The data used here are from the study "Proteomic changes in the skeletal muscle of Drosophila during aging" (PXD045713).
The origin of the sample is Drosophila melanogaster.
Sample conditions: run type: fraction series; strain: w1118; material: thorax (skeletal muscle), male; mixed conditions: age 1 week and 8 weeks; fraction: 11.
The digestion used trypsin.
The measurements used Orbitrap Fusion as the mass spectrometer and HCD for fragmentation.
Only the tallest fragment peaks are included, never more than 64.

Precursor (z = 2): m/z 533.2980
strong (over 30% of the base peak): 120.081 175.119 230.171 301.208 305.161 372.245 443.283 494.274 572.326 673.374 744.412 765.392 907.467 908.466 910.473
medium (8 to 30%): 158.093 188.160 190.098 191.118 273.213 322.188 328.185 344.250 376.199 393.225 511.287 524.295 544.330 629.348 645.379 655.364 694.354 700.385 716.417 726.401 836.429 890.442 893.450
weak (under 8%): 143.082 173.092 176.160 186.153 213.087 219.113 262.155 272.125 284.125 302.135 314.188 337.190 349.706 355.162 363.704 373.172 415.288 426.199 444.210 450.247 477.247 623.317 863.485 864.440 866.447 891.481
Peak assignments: 175.119 (y1 +R); 322.188 (y2 +F); 393.225 (y3 +A); 494.274 (y4 +T); 623.317 (y5 +E); 694.354 (y6 +A); 765.392 (y7 +A); 301.208 (b1 +[+229.1629]-A); 372.245 (b2 +A); 443.283 (b3 +A); 572.326 (b4 +E); 673.374 (b5 +T); 744.412 (b6 +A); 891.481 (b7 +F); 158.093 (y1-NH3); 305.161 (y2-NH3); 376.199 (y3-NH3); 477.247 (y4-NH3); 655.364 (b5-H2O); 726.401 (b6-H2O); 273.213 (a1); 344.250 (a2); 415.288 (a3); 544.330 (a4); 645.379 (a5); 716.417 (a6); 863.485 (a7); 524.295 (precursor-H2O 2+); 143.082 (AA internal); 173.092 (TA internal); 191.118 (AF-CO internal); 219.113 (AF internal); 272.125 (AAE internal); 284.125 (AET-H2O internal); 302.135 (AET internal); 373.172 (AAET internal); 120.081 (imm F); 230.171 (intact tag)
Likeliest peptide: [+229.1629]-AAAETAFR, probability 99%
PTMs: a TMT 6/10/11-plex tag on the N-terminus
Error: -0.3 ppm
Intensity explained: 70%
Cleavages seen: 7 of 7
Residues whose order the peaks leave open: none